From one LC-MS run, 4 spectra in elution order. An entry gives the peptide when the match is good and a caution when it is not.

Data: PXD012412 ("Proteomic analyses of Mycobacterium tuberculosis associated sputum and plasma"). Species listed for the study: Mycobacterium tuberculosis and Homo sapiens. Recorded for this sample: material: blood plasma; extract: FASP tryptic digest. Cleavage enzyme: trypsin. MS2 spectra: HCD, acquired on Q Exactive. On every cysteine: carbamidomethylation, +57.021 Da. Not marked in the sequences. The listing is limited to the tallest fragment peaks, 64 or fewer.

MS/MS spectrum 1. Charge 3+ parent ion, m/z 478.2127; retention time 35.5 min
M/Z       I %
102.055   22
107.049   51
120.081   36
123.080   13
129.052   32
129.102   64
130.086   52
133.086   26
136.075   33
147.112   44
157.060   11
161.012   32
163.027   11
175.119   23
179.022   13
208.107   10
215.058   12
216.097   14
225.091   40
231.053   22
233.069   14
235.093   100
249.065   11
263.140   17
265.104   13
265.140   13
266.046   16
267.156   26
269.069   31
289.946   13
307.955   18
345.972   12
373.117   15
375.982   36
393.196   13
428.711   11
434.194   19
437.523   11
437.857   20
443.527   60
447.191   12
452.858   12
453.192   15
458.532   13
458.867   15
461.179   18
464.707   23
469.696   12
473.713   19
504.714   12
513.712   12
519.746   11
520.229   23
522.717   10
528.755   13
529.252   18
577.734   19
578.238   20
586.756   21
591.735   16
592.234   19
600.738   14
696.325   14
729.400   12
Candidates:
1. FMDRCMPEAFK isolated at M+1 | about even, 50%
Neutral mass: 1431.616 Da (M+1 peak)
Fragment assignments:
immonium E	102.055
immonium F	120.081
y1-H2O	129.102
y1-NH3	130.086
y1	147.112
b7-NH3++	461.179
b7++	469.696
y8++	519.746

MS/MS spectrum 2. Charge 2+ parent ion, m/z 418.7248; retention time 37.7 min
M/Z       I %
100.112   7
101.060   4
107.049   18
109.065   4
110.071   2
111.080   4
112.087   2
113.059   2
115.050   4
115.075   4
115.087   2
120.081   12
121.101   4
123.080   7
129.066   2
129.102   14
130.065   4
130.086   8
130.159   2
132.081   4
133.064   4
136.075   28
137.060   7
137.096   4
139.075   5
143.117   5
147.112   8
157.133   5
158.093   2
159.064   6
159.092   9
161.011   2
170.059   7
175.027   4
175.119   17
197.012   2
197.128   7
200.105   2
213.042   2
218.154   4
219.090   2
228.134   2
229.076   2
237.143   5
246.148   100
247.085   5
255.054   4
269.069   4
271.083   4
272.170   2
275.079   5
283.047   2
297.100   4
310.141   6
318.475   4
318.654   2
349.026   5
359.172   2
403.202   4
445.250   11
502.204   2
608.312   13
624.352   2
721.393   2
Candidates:
1. NLYNGVR isolated at M+1 | more likely than not, 70%
Neutral mass: 835.435 Da (M+1 peak)
Fragment assignments:
immonium R-NH3	112.087
immonium Y	136.075
y1-NH3	158.093
y1	175.119
b2	228.134
y4	445.250
y5	608.312
y6	721.393

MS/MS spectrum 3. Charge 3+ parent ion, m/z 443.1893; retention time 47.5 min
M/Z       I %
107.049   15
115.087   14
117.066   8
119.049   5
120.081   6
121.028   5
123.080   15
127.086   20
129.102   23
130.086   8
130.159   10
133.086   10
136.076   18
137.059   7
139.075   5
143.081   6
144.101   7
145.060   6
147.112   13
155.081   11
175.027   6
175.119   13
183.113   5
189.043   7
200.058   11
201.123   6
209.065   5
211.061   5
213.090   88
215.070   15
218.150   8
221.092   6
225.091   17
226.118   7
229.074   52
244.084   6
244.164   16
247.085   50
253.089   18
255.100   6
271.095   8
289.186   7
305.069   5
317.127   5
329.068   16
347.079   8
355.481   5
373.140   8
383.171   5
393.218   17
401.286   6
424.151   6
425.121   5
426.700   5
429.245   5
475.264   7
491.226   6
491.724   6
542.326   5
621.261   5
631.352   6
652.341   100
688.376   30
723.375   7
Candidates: unknown
Neutral mass: 1326.546 Da

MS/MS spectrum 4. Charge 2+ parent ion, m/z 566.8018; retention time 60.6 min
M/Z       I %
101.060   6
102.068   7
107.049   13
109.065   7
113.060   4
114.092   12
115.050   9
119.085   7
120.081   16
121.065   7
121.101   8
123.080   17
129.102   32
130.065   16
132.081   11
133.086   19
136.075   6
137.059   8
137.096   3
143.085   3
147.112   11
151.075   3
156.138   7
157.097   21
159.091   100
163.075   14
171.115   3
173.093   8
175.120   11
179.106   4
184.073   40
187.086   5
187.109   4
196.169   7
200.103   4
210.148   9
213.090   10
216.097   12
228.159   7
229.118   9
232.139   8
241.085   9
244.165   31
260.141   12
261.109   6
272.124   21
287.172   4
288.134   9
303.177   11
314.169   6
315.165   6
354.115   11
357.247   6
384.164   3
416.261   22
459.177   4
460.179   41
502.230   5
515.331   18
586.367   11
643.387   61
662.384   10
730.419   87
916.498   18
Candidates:
1. [Carbamyl]-LDAQASFLPK | about even, 60%
Neutral mass: 1131.589 Da
Fragment assignments:
immonium F	120.081
a1	129.102
y1	147.112
b1	157.097
y2	244.165
b2	272.124
y5-H2O++	287.172
a3	315.165
y3	357.247
y6	662.384